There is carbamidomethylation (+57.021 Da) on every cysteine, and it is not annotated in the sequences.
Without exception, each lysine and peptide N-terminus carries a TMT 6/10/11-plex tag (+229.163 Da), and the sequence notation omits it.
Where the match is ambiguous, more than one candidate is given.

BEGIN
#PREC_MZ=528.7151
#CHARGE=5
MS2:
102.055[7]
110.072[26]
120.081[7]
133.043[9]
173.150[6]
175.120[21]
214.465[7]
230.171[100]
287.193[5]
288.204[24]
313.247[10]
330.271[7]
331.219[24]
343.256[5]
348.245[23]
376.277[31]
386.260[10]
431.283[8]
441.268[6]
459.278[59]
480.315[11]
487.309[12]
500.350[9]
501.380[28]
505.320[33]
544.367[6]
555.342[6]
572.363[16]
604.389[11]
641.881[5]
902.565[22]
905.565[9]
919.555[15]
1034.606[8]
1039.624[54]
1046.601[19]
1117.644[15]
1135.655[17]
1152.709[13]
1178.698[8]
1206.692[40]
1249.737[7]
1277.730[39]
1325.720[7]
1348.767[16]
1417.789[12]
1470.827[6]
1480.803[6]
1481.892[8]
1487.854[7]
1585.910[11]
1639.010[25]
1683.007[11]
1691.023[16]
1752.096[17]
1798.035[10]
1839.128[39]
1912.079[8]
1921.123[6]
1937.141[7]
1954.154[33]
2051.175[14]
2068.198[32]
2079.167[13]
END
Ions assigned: 175.120 = y1+ +R | 288.204 = y2+ +L | 902.565 = y5+ +QKE | 1039.624 = y6+ +H | 1152.709 = y7+ +I | 1639.010 = y9+ +KE | 1752.096 = y10+ +L | 1839.128 = y11+ +S | 1954.154 = y12+ +D | 2068.198 = y13+ +N | 1034.606 = y13++ | 331.219 = b1+ +T | 459.278 = b2+ +Q | 572.363 = b3+ +L | 1487.854 = b9+ | 1937.141 = y12-NH3+ | 2051.175 = y13-NH3+ | 441.268 = b2-H2O+ | 1470.827 = b9-NH3+ | 431.283 = a2+ | 544.367 = a3+ | 487.309 = int KE | 102.055 = imm E | 110.072 = imm H | 230.171 = whole tag
Candidates:
#1 TQLNDSLKEIHQKELR	almost certain
PTMs: only the fixed ones
Error: +0.6 ppm
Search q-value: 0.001
Source protein: Golgin subfamily B member 1 (GOLGB1, Q14789)
Protein's organism: Homo sapiens
Stretches of unproven order: K8-E9, Q12-E14

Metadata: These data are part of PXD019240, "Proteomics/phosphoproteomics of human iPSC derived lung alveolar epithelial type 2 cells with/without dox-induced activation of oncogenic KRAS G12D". The sample was obtained from Homo sapiens. Recorded for this sample: strain: iPSC line with NKX2-1 GFP and SFTPC tdTomato reporters; material: iPSC-derived alveolar epithelial type 2 cells; genotype: doxycycline-inducible KRAS G12D in AAVS1; extract: whole proteome; tmt mix: doxycycline vs vehicle. Protease for the digest: trypsin. These spectra were measured on Q Exactive HF-X. These are deconvoluted peaks, so an ion of higher charge, the precursor included, can appear at its 1+ m/z.